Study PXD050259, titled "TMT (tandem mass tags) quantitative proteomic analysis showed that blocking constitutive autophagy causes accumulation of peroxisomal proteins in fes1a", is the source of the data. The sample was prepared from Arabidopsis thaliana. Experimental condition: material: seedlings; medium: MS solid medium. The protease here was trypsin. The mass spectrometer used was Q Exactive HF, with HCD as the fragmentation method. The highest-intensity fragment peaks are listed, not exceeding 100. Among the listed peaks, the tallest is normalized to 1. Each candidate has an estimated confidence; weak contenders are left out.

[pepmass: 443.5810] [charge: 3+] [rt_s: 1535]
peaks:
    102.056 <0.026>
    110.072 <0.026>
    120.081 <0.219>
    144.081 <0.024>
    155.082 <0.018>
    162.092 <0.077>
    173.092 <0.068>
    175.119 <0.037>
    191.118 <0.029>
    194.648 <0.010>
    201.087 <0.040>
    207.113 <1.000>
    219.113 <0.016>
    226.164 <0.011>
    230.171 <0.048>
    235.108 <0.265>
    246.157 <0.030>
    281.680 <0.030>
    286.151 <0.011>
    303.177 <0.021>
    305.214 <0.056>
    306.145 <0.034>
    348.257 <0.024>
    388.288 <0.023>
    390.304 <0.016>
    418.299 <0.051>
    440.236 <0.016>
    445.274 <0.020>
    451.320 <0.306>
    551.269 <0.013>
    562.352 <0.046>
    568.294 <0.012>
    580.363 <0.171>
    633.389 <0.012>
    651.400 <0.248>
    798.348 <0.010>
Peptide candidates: {"[TMTpro]-IIDDQHQR": "fairly high, 90%"}
PTMs: a TMTpro tag on the N-terminus
Chemical formula: C50[13C]7H94N16[15N]2O18
Precursor error: +3.2 ppm
Share of listed intensity explained: 9%
Bonds covered: 6 of 7
Peak labels:
110.072,Imm-H
175.119,y(1)
286.151,y(2)-NH3
303.177,y(2)
305.214,intact tag
390.304,a(1)
418.299,b(1)
440.236,y(3)
551.269,y(4)-NH3
568.294,y(4)
798.348,y(6)